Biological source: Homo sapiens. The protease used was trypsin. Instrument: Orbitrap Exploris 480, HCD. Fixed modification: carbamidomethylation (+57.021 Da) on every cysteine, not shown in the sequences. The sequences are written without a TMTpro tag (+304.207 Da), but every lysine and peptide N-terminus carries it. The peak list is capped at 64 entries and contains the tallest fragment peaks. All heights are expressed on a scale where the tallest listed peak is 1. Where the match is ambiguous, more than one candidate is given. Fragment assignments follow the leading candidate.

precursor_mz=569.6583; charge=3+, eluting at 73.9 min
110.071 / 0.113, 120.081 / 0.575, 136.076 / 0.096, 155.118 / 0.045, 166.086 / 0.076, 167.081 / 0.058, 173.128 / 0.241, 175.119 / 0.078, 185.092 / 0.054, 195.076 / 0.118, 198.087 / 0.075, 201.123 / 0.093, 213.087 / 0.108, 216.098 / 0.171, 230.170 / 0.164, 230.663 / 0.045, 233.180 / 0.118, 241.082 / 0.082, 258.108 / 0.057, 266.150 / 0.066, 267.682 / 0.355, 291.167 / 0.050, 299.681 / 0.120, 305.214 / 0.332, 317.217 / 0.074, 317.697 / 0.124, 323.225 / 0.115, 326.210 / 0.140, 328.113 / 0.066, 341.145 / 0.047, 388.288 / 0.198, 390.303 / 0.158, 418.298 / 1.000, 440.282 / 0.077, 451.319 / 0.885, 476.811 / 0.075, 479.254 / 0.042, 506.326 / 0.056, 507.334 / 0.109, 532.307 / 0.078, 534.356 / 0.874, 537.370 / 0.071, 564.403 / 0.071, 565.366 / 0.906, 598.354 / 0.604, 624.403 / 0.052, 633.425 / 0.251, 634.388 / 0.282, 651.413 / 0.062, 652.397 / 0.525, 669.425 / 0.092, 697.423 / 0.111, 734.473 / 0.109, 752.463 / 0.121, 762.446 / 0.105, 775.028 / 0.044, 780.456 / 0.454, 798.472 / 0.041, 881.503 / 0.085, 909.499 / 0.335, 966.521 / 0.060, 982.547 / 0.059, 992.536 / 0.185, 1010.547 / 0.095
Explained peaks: Imm-F 120.08; int(TV-CO) 173.13; int(SQ-H2O) 198.09; int(TV) 201.12; int(SQ) 216.10; int(QE) 258.11; y2-CH4SO²⁺ 267.68; y2-NH3²⁺ 291.17; y2²⁺ 299.68; cleaved tag 305.21; a1 390.30; b1 418.30; y1 451.32; y2-CH4SO 534.36; a2 537.37; b2 565.37; y2 598.35; a3 624.40; y3-CH4SO 633.43; b3-H2O 634.39; b3 652.40; y3 697.42; y4-CH4SO 734.47; a4 752.46; b4-H2O 762.45; b4 780.46; y4 798.47; a5 881.50; b5 909.50; a6 982.55; b6-H2O 992.54; b6 1010.55
First choice: LFSQETVM[Oxidation]K
Certainty: very high
Formula: C64[13C]14H129N13[15N]4O22S; Monoisotopic mass: 1705.9570 Da; Precursor mass error: -2.3 ppm; Explained intensity: 77%; Cleavages seen: 8 of 8; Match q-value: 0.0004; Taxon: Homo sapiens; Order taken from the database: none